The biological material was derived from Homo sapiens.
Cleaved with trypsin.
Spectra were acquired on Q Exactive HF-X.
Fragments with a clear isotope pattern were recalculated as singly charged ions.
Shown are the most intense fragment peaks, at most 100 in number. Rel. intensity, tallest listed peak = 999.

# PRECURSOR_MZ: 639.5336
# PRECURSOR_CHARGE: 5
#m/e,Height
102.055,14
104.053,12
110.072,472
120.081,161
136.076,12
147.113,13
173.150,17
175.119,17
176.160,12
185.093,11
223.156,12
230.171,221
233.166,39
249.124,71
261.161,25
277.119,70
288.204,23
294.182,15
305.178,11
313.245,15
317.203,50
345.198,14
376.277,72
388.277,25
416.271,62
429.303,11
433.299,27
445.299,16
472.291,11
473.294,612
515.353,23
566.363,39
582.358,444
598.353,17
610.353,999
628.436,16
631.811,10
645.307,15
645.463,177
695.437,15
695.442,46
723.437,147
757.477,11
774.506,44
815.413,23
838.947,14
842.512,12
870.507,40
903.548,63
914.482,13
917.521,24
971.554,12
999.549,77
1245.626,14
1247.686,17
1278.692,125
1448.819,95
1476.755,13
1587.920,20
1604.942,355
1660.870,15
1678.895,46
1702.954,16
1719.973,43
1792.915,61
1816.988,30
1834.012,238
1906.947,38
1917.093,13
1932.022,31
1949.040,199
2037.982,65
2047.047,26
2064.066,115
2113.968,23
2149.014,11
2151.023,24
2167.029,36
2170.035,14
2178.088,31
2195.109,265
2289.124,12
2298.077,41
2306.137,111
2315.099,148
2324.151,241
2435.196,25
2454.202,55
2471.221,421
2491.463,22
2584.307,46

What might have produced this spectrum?
(+229.16)-SVGHIFEMDDNDSQK(+229.16)EEEIRK(+229.16)
How sure: secure, 99%

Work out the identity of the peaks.
376.277 [y1], 645.463 [y3], 774.506 [y4], 903.548 [y5], 1604.942 [y9], 1719.973 [y10], 1834.012 [y11], 1949.040 [y12], 2064.066 [y13], 2195.109 [y14], 2324.151 [y15], 2471.221 [y16], 2584.307 [y17], 317.203 [b1], 416.271 [b2], 473.294 [b3], 610.353 [b4], 723.437 [b5], 870.507 [b6], 999.549 [b7], 1245.626 [b9], 515.353 [y2-NH3], 628.436 [y3-NH3], 757.477 [y4-NH3], 1587.920 [y9-NH3], 1702.954 [y10-NH3], 1816.988 [y11-NH3], 1932.022 [y12-NH3], 2047.047 [y13-NH3], 2178.088 [y14-NH3], 2306.137 [y15-H2O], 2454.202 [y16-NH3], 388.277 [a2], 445.299 [a3], 582.358 [a4], 695.442 [a5], 842.512 [a6], 971.554 [a7], 233.166 [internal-IF-CO], 249.124 [internal-FE-CO], 261.161 [internal-IF], 277.119 [internal-FE], 102.055 [E immonium], 104.053 [M immonium], 110.072 [H immonium], 120.081 [F immonium], 230.171 [whole tag]

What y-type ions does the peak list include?
y1, y3, y4, y5, y9, y10, y11, y12, y13, y14, y15, y16 and y17.

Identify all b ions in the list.
b1, b2, b3, b4, b5, b6, b7 and b9.

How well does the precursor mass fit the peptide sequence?
From the calculated m/z, 639.5339, an error of -0.4 ppm follows.

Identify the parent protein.
NGFI-A-binding protein 2 (NAB2, Q15742), residues 277 to 297.